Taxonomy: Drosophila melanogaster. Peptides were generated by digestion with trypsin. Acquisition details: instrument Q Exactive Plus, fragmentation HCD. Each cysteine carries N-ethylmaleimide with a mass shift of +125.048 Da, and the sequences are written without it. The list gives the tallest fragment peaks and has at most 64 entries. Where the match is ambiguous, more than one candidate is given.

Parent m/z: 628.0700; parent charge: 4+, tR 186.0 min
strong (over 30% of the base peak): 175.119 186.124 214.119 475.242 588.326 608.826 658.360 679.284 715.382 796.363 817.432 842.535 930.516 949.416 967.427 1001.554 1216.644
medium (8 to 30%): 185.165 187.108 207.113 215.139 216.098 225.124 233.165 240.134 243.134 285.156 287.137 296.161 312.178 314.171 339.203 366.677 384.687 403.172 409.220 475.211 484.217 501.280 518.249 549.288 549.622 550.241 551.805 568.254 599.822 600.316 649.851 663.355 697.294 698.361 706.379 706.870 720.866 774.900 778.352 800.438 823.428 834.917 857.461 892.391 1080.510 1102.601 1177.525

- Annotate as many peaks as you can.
  y1 175.12
y2 312.18
y3 475.24
y4 588.33
y6 817.43
y6²⁺ 409.22
y7 930.52
y8 1001.55
y8²⁺ 501.28
y9 1102.60
y9²⁺ 551.81
y10 1216.64
y10²⁺ 608.83
y11²⁺ 658.36
y12²⁺ 715.38
y14²⁺ 800.44
y15²⁺ 857.46
b5 568.25
b6 697.29
b7 796.36
b9 967.43
b9²⁺ 484.22
b10 1080.51
y10-H2O²⁺ 599.82
y10-NH3²⁺ 600.32
y11-NH3²⁺ 649.85
y12-H2O²⁺ 706.38
y12-NH3²⁺ 706.87
b4-H2O 403.17
b5-H2O 550.24
b6-H2O 679.28
b7-H2O 778.35
b8-H2O 892.39
b9-H2O 949.42
b9-H2O²⁺ 475.21
b11-NH3 1177.53
internal VN-CO 186.12
internal VN 214.12
internal LT 215.14
internal NT 216.10
internal NGL 285.16
internal NTA 287.14

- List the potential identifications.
  EGPHFEVNGLNVNTALTQLYHR
Assignment confidence: near certain

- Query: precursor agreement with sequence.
  Using the theoretical m/z of 628.0700, one obtains an error of 0.0 ppm.

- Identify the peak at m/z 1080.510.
  m/z 1080.510 is b10: the first 10 residues (EGPHFEVNGL), charge 1+.

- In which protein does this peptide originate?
  Probable phosphorylase b kinase regulatory subunit beta (CG8475, Q9VLS1), residues 734 to 755; number of other genes with the same peptide: 1.